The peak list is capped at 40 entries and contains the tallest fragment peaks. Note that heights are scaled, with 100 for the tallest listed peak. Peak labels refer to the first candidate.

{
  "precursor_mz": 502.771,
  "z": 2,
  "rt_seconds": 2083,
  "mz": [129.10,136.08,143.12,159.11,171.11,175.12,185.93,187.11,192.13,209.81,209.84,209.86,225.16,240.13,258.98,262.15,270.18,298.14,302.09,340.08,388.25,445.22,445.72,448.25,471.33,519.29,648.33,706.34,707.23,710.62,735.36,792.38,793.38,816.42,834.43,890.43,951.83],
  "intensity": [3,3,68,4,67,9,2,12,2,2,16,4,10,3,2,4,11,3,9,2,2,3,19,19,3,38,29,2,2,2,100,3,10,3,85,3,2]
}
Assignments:
143.12  a2
159.11  int. VS-28
171.11  b2
175.12  y1
187.11  int. VS
262.15  y2
270.18  b3
448.25  y4
519.29  y5
648.33  y6
735.36  y7
816.42  y8-18
834.43  y8
Proposed sequence: AVVSEASVSR (secure)
Modifications: none; Calculated mass: 1003.5298 Da; Explained intensity: 80%; Backbone bonds with an ion: 7 of 9; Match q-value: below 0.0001; Species: Liquorilactobacillus hordei; Precursor neutral mass: 1003.527 Da

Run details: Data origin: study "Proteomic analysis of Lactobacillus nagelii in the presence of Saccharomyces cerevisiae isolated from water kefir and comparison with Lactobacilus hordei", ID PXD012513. Cultures TCA-precipitated, acetone washed, urea lysis with glass-bead disruption, DTT reduction, chloroacetamide alkylation, trypsin digestion, C18 desalting; nanoLC C18 120 min gradient on Q Exactive HF, data-dependent HCD, label-free. The digesting enzyme was trypsin. Spectra from Q Exactive HF, fragmentation method HCD.